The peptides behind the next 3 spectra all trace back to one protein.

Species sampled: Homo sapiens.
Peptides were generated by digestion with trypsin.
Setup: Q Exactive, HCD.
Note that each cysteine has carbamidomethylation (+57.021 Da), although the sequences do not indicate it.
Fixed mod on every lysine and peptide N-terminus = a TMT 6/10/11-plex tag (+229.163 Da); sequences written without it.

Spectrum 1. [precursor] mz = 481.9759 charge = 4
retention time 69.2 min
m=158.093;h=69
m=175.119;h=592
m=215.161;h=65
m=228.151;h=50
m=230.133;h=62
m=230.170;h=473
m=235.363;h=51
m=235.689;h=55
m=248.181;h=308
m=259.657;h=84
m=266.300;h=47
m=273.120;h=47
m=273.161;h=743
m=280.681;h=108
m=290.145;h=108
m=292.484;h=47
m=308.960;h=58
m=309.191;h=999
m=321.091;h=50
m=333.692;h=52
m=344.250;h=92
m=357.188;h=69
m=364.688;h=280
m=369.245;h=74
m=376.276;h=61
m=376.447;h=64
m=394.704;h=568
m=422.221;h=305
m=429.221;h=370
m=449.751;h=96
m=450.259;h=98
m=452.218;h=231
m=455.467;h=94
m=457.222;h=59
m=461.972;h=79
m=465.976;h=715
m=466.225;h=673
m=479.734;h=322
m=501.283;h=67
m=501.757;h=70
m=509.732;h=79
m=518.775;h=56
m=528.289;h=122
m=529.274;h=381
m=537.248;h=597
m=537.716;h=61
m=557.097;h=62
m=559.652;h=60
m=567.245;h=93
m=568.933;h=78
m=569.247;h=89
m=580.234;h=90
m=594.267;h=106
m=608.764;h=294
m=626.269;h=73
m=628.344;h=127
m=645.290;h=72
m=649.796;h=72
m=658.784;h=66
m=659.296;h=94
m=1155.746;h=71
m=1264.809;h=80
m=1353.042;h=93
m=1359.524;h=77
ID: RCVM[+15.9949]DDDNEVRDR
Conf.: 99%
Other contenders: none
Identified fragments: 273.161 -> y4 2+, 465.976 -> precursor-CH4SO 4+, 466.225 -> precursor-CH4SO 4+ 13C, 175.119 -> y1, 394.704 -> y6 2+, 230.170 -> cleaved tag, 529.274 -> b2-NH3, 429.221 -> y3-NH3, 452.218 -> y7 2+, 628.344 -> b3-NH3, 528.289 -> b2-H2O, 290.145 -> y2, 567.245 -> y9 2+, 569.247 -> b7 2+, 509.732 -> y8 2+, 626.269 -> b8 2+, 158.093 -> y1-NH3, 273.120 -> y2-NH3

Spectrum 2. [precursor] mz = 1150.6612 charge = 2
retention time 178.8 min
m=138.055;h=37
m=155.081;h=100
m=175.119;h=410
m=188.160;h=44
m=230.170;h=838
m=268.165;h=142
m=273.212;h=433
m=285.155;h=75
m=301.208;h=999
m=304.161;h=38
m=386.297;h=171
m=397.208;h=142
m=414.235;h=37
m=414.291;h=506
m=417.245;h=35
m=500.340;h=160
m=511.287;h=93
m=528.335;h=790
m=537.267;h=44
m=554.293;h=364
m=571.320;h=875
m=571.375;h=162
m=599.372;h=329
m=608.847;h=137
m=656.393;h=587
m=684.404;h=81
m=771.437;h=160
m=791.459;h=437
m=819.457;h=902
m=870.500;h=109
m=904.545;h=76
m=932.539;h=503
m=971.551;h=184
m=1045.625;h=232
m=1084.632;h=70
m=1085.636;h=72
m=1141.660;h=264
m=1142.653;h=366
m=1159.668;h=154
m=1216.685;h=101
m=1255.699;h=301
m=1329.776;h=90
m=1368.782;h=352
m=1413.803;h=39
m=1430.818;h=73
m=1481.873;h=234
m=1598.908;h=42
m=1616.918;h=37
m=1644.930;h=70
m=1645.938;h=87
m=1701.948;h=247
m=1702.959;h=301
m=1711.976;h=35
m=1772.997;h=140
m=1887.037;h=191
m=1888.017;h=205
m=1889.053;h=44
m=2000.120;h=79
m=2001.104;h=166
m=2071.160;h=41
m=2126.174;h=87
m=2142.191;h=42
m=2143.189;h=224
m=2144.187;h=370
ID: ALNAGYILNGLTVSIPGLER
Conf.: 99%
Other contenders: none
Identified fragments: 301.208 -> b1, 819.457 -> b6, 571.320 -> y5, 230.170 -> cleaved tag, 528.335 -> b3, 656.393 -> b5, 414.291 -> b2, 932.539 -> b7, 791.459 -> a6, 273.212 -> a1, 175.119 -> y1, 1142.653 -> y11 13C, 554.293 -> y5-NH3, 1368.782 -> y13, 599.372 -> b4, 1255.699 -> y12, 1702.959 -> y16 13C, 1141.660 -> y11, 1701.948 -> y16, 1481.873 -> y14, 1045.625 -> b8, 1887.037 -> y18, 971.551 -> y9, 386.297 -> a2, 571.375 -> a4, 500.340 -> a3, 771.437 -> y7, 1159.668 -> b9, 397.208 -> PGLE internal, 268.165 -> IPG internal, 1772.997 -> y17, 870.500 -> y8, 1216.685 -> b10, 155.081 -> PG internal, 1329.776 -> b11, 1645.938 -> y15 13C, 684.404 -> y6, 2000.120 -> y19, 904.545 -> a7, 285.155 -> LNG internal, 1430.818 -> b12, 1085.636 -> y10 13C, 1084.632 -> y10, 1644.930 -> y15, 1598.908 -> b14-H2O, 1413.803 -> b12-NH3, 304.161 -> y2, 1616.918 -> b14, 417.245 -> y3

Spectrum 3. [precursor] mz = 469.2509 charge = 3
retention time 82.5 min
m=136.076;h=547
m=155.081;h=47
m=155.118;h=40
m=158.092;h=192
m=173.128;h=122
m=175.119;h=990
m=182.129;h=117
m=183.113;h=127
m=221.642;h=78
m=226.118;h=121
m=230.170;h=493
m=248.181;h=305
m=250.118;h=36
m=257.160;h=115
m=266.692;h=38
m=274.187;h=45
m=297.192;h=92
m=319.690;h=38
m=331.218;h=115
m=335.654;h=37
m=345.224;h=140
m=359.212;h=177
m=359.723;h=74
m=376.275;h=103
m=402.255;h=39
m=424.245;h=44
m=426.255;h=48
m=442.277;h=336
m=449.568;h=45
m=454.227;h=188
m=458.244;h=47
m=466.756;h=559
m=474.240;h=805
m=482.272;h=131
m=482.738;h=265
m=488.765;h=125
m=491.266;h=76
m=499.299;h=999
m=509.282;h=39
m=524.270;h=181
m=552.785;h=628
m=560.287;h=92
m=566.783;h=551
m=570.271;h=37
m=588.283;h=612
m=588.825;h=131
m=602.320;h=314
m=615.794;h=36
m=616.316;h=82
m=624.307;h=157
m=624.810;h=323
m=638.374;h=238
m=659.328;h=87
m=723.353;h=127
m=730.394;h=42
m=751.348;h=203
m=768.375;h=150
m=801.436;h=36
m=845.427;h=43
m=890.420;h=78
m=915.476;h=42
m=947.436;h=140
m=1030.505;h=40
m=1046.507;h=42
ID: EDNYRGPAVR
Conf.: 99%
Other contenders: none
Identified fragments: 499.299 -> y5, 175.119 -> y1, 474.240 -> b2, 588.283 -> b3, 466.756 -> y8 2+, 566.783 -> b8 2+, 136.076 -> Imm-Y, 230.170 -> cleaved tag, 442.277 -> y4, 482.738 -> b6 2+, 638.374 -> y6-NH3, 751.348 -> b4, 158.092 -> y1-NH3, 454.227 -> b5 2+, 524.270 -> y9 2+, 359.212 -> b1, 345.224 -> y3, 947.436 -> b6-NH3, 482.272 -> y5-NH3, 723.353 -> a4, 226.118 -> GPA internal, 331.218 -> a1, 257.160 -> y2-NH3, 560.287 -> a3, 616.316 -> b9 2+, 221.642 -> y4 2+, 890.420 -> b5-NH3, 458.244 -> y8-NH3 2+, 155.081 -> GP internal, 274.187 -> y2, 915.476 -> y8-NH3, 1030.505 -> y9-NH3, 319.690 -> y6-NH3 2+, 570.271 -> b3-H2O, 801.436 -> y7-NH3

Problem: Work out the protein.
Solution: Coatomer subunit gamma-1 (COPG1, Q9Y678).

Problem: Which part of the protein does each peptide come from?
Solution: EDNYRGPAVR (117-126), RCVMDDDNEVRDR (515-527), ALNAGYILNGLTVSIPGLER (541-560).

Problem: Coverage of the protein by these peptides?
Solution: Covered residues: 43/874 (5%).